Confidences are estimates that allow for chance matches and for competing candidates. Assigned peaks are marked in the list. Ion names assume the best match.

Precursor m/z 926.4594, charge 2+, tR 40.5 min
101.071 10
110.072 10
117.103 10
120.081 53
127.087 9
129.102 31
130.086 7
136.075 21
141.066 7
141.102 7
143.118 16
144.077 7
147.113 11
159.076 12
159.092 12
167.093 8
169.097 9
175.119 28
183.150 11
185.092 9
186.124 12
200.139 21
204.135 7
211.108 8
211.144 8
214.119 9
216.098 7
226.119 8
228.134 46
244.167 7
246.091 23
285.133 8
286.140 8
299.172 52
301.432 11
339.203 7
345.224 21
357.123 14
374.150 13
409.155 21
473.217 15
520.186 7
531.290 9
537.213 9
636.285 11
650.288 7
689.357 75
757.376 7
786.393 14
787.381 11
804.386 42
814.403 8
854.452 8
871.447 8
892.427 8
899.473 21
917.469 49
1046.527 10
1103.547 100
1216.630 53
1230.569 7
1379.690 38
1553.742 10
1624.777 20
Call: none found
Measured neutral mass: 1850.904 Da

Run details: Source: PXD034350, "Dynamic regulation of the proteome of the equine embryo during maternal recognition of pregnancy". In terms of species, the sample is from Equus caballus. Sample conditions: material: embryo (conceptus). For digestion, trypsin was used. The fragmentation method was HCD, and the measurements were made on Q Exactive HF.